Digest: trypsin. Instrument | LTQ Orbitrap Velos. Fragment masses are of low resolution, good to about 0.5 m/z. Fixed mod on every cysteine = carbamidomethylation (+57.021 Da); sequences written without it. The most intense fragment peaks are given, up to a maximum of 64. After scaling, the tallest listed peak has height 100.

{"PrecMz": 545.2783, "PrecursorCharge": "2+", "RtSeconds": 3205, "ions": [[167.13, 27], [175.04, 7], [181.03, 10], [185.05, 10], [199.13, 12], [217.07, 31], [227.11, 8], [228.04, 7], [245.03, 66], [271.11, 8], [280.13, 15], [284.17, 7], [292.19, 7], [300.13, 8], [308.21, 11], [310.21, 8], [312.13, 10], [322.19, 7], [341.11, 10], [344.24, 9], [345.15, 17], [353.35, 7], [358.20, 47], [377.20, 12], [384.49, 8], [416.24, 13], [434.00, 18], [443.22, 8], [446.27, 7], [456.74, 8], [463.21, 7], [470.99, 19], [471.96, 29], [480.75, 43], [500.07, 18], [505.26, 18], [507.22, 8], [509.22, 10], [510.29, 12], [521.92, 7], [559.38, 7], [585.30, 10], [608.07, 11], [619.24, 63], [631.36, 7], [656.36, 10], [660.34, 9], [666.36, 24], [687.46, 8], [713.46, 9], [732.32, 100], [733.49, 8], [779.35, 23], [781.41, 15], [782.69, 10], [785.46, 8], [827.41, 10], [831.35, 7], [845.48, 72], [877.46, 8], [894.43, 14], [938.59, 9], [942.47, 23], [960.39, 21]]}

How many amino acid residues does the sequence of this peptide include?
A total of 10 residues.

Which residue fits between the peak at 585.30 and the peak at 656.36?
Observed 71.06, residue mass 71.04, matched to alanine (A).

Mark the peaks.
377.20 y3+ +TEK, 505.26 y5+ +AG, 619.24 y6+ +N, 310.21 y6++, 732.32 y7+ +L, 845.48 y8+ +I, 245.03 b2+ +DE, 358.20 b3+ +I, 585.30 b5+ +LN, 656.36 b6+ +A, 827.41 y8-H2O+, 227.11 b2-H2O+, 217.07 a2+, 443.22 a4+, 733.49 y7+ M+1

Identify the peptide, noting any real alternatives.
DEILNAGTEK
Confidence in the match: 0.99
Competing matches: -

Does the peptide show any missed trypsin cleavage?
No site was missed.

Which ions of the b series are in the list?
b2, b3, b5 and b6.

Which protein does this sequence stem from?
Translation elongation factor 1-beta, putative (LdCL_360020400, A0A3Q8IVV7), residues 56 to 65 (other genes whose proteins hold it: 1).